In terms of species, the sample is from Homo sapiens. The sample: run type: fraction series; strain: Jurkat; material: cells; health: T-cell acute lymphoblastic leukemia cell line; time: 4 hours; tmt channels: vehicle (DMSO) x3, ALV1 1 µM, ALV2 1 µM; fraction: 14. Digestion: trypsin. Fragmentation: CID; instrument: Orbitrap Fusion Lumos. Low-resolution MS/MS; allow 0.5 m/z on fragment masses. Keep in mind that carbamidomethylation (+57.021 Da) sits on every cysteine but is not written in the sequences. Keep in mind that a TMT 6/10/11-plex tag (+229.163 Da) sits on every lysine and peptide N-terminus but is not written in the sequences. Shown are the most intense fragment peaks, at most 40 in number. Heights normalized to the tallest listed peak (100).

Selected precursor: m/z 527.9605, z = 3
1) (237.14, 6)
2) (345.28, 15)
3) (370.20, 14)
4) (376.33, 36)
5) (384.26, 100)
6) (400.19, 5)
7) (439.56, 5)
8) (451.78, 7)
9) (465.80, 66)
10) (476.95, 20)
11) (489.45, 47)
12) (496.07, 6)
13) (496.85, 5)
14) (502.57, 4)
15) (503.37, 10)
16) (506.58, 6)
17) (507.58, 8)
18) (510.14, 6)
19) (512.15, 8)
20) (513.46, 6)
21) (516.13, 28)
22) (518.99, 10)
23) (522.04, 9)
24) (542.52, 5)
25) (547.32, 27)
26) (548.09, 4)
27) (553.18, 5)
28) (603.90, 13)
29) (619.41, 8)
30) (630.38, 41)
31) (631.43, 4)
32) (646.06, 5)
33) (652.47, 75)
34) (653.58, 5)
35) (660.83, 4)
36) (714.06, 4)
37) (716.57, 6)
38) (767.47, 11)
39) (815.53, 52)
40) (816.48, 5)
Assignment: N(+0.98)GEVHYYLK (99%)
Formula: C68[13C]8H114N14[15N]2O20 | Backbone bonds with an ion: 6 of 8 | From protein: Protocadherin Fat 1 (FAT1, Q14517) | Organism: Homo sapiens | Residues the ladder does not order: G2-V4
Peak identities: b1 = 345.28 | y1 = 376.33 | b5++ or b2-H2O = 384.26 | b6++ = 465.80 | y5++ = 476.95 | y2 = 489.45 | a3 = 503.37 | p-H2O+++ = 522.04 | b7++ = 547.32 | b8++ = 603.90 | y8++ = 619.41 | b4 = 630.38 | b4 iso1 = 631.43 | y3 = 652.47 | y3 iso1 = 653.58 | b5 = 767.47 | y4 = 815.53 | y4 iso1 = 816.48